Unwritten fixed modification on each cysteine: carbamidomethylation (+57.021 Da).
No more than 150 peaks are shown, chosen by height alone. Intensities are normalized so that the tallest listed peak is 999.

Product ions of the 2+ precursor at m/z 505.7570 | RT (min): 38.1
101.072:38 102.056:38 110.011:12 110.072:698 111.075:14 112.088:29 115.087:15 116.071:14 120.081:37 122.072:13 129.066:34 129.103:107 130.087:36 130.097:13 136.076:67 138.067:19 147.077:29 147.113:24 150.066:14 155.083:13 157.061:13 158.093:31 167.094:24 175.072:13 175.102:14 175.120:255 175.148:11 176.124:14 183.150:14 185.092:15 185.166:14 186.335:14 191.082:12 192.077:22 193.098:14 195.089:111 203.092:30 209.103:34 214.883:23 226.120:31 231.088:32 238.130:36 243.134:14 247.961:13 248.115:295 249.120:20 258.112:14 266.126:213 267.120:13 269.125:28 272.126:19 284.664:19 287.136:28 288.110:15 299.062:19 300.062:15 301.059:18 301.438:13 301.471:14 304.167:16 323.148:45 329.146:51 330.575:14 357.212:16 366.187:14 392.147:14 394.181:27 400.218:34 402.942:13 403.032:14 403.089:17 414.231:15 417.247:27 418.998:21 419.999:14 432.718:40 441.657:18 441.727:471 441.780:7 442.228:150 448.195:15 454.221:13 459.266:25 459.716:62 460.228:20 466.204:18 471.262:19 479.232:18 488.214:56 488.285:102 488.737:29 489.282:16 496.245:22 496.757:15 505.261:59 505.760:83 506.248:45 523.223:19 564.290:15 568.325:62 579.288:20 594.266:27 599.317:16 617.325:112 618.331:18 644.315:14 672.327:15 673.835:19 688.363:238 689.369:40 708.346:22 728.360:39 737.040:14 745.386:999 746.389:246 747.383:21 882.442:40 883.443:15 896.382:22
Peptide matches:
- GAHGAEALER	very strong
PTMs: none
Molecular formula: C41H67N15O15
Explained intensity: 74%
Cleavage: one end was not made by the enzyme
Identified fragments: a2 101.072; immonium E 102.056; immonium H 110.072; immonium H M+1 111.075; immonium R-NH3 112.088; b2 129.066; y1-NH3 158.093; int(HG-CO) 167.094; y1 175.120; y1 M+1 176.124; int(HG) 195.089; int(AH) 209.103; a3 238.130; int(LE) 243.134; b3-H2O 248.115; b3-H2O M+1 249.120; b3 266.126; int(AEA) 272.126; y2-NH3 287.136; b4 323.148; int(GAEA) 329.146; a5 366.187; b5 394.181; y3-NH3 400.218; y3 417.247; y8-H2O^2+ 432.718; y8^2+ 441.727; y8^2+ M+1 442.228; y4-NH3 471.262; y4 488.285; precursor^2+ 505.760; b6 523.223; b7 594.266; y5-H2O 599.317; y5 617.325; y5 M+1 618.331; y6 688.363; y6 M+1 689.369; y7-NH3 728.360; y7 745.386; y7 M+1 746.389; y8 882.442; y8 M+1 883.443

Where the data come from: Species sampled: Sus scrofa domesticus. Proteins were digested with trypsin. Mass spectrometer Q Exactive HF, fragmentation HCD.